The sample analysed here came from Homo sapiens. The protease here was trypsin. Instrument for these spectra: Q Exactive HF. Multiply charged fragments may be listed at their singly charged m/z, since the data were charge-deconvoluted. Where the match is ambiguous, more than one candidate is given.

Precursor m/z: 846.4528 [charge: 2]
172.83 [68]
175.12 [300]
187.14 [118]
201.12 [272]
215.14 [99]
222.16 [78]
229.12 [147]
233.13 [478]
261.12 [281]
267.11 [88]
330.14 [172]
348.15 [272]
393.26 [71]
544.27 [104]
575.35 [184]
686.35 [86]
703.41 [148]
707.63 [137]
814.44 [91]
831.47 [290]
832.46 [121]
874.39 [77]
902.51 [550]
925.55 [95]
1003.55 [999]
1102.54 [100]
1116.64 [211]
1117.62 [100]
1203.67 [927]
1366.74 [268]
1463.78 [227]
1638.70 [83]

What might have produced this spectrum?
VEPYSLTAQQSSLIR (confident, 99%)

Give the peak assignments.
- 175.12: y1
- 575.35: y5
- 703.41: y6
- 831.47: y7
- 902.51: y8
- 1003.55: y9
- 1116.64: y10
- 1203.67: y11
- 1366.74: y12
- 1463.78: y13
- 229.12: b2
- 814.44: y7-NH3
- 201.12: a2
- 187.14: int(LT-CO)
- 215.14: int(LT)
- 233.13: int(PY-CO)
- 261.12: int(PY)
- 330.14: int(PYS-H2O)
- 348.15: int(PYS)